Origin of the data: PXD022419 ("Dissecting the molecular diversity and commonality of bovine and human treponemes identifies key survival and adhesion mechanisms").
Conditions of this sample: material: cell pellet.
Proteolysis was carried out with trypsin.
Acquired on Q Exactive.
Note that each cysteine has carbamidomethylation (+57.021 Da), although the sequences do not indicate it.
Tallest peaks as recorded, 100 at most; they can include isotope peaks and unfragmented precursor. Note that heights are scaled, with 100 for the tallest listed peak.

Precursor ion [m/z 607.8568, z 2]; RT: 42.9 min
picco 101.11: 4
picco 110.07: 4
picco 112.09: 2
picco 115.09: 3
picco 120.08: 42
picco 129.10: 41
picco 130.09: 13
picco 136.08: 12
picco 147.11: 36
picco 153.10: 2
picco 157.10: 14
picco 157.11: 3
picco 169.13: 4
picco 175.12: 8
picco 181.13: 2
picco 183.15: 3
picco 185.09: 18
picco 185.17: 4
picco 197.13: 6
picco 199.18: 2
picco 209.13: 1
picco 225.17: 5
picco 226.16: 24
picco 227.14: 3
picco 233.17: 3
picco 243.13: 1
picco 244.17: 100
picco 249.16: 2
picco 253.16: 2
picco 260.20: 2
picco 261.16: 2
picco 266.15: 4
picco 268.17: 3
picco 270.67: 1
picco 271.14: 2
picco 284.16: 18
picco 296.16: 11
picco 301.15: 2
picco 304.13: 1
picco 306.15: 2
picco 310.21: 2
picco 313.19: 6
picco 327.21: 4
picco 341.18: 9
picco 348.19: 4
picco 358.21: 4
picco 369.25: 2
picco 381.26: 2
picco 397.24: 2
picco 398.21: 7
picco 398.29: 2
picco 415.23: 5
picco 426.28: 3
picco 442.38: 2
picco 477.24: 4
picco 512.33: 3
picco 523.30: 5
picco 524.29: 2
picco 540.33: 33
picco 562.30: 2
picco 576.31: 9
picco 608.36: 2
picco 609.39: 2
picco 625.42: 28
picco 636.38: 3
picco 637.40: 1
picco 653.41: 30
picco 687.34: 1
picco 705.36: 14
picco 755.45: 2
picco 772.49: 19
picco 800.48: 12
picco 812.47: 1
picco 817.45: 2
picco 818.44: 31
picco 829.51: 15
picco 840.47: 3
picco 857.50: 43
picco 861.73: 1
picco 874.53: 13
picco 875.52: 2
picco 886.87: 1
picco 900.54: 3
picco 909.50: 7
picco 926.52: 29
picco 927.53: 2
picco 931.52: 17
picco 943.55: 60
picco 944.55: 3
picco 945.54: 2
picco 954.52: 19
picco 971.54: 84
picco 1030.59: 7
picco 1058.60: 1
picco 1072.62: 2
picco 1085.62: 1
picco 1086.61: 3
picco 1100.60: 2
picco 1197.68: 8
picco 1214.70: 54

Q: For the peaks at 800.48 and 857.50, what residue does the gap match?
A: A residue mass of 57.02, that of glycine (G), matches the observed gap of 57.02.

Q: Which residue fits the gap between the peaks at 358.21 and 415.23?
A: Taking the difference yields 57.02, in agreement with glycine (G), residue mass 57.02.

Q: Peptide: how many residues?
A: Residues: 11.

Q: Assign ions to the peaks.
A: 101.11 -> K immonium; 112.09 -> R-NH3 immonium; 120.08 -> F immonium; 129.10 -> y1-H2O; 130.09 -> y1-NH3; 147.11 -> y1; 157.10 -> GV internal; 226.16 -> y2-H2O; 227.14 -> y2-NH3; 244.17 -> y2; 253.16 -> b2-NH3; 270.67 -> b5²⁺; 271.14 -> GVN internal; 327.21 -> b3; 341.18 -> y3-NH3; 358.21 -> y3; 398.21 -> y4-NH3; 398.29 -> a4; 415.23 -> y4; 426.28 -> b4; 512.33 -> a5; 523.30 -> b5-NH3; 540.33 -> b5; 562.30 -> y5; 625.42 -> a6; 636.38 -> b6-NH3; 653.41 -> b6; 772.49 -> a7; 800.48 -> b7; 829.51 -> a8; 840.47 -> b8-NH3; 857.50 -> b8; 943.55 -> a9; 944.55 -> a9 isotope; 954.52 -> b9-NH3; 971.54 -> b9; 1058.60 -> y10; 1214.70 -> precursor

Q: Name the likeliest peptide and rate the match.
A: RLGVNIFGNPK
Posterior probability: 99%

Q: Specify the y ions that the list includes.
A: y1, y2, y3, y4, y5 and y10.